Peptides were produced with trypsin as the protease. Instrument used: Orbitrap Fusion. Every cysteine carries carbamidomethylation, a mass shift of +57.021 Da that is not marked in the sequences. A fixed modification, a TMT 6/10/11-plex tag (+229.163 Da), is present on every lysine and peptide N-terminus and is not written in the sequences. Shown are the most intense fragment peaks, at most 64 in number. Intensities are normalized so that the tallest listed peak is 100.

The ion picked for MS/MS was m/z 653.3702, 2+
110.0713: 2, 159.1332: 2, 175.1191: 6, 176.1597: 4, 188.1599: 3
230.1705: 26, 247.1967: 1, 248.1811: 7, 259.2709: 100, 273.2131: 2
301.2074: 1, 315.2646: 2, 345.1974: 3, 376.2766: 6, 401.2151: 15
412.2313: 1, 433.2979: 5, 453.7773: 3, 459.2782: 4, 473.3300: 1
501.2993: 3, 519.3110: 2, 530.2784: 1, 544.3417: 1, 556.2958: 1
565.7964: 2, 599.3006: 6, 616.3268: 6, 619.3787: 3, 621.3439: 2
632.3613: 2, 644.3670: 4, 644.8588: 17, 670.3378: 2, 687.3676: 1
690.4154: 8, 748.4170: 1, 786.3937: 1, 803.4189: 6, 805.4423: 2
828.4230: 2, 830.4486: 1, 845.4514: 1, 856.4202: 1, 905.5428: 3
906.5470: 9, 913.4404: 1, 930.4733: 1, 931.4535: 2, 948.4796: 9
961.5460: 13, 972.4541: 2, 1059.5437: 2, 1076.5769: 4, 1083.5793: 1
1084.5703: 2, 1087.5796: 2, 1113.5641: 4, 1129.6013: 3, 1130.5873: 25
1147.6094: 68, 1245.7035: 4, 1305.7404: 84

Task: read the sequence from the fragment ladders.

The neutral mass calculated from the precursor m/z 653.3702 and charge 2+ is 1304.726 Da.

Reading from the C-terminal end, the y series starts at water plus a proton (19.018):
y1 376.2766: +357.2588 = K(+229.16)
y2 433.2979: +57.0213 = G
y3 619.3787: +186.0808 = W
y4 690.4154: +71.0367 = A
y5 805.4423: +115.0269 = D
y6 961.5460: +156.1037 = R
Delta mass, final y ion to intact peptide (MH+): 344.19 = D with the terminal +229.16

The b ions, taken from the N-terminus, build up from a proton (1.007):
b1 345.1974: +344.1901 = D with the terminal +229.16
b2 501.2993: +156.1019 = R
b3 616.3268: +115.0275 = D
b4 687.3676: +71.0408 = A
b6 930.4733: +243.1057 = a gap (could be G + W, in either order)
From the last b ion up to MH+ less water: 357.25 = K(+229.16)

The match is the peptide DRDAWGK. Its calculated mass is 1304.724 Da.

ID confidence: very high
Marked peaks: 230.17 is cleaved tag; 345.20 is b1; 376.28 is y1; 433.30 is y2; 501.30 is b2; 599.30 is b3-NH3; 616.33 is b3; 619.38 is y3; 644.37 is p-H2O 2+; 644.86 is p-NH3 2+; 670.34 is b4-NH3; 687.37 is b4; 690.42 is y4; 805.44 is y5; 856.42 is b5-NH3; 913.44 is b6-NH3; 930.47 is b6; 961.55 is y6; 1305.74 is p